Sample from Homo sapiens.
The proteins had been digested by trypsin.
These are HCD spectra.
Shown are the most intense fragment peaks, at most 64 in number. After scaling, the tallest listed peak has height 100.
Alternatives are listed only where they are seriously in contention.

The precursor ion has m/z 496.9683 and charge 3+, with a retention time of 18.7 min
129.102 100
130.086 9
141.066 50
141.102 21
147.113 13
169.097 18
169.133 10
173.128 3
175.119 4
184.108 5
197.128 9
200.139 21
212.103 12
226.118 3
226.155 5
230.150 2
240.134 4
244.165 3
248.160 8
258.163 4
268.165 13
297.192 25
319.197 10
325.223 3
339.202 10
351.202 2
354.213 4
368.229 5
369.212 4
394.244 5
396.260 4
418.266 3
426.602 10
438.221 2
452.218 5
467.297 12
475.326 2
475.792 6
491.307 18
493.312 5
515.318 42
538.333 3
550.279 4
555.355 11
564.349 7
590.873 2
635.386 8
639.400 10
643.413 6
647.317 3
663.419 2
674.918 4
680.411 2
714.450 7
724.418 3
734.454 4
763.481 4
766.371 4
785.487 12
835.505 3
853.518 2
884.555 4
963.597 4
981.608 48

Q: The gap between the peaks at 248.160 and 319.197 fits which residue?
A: The gap is 71.037, which matches alanine (A), residue mass 71.037.

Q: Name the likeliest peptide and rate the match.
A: {"(+43.01)-PAPAKPVAAKPVATK": "99%"}

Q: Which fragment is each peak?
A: 129.102 y1-H2O; 130.086 y1-NH3; 141.066 b1; 141.102 AP-CO internal; 147.113 y1; 169.097 AP internal; 169.133 PV-CO internal; 184.108 a2; 197.128 PV internal; 200.139 AK internal; 212.103 b2; 226.155 KP internal; 230.150 y2-H2O; 240.134 APA internal; 248.160 y2; 258.163 y5++; 268.165 PVA internal; 297.192 PAK internal; 319.197 y3; 325.223 KPV internal; 339.202 PVAA internal; 368.229 APAK internal; 369.212 PVAT internal; 394.244 PAKP internal; 396.260 AKPV internal; 418.266 y4; 426.602 y13+++; 467.297 PVAAK internal; 491.307 y10++; 493.312 PAKPV internal; 515.318 y5; 555.355 y11++; 564.349 PAKPVA internal; 590.873 y12++; 639.400 y13++; 643.413 y6; 674.918 y14++; 714.450 y7; 785.487 y8; 884.555 y9; 963.597 y10-H2O; 981.608 y10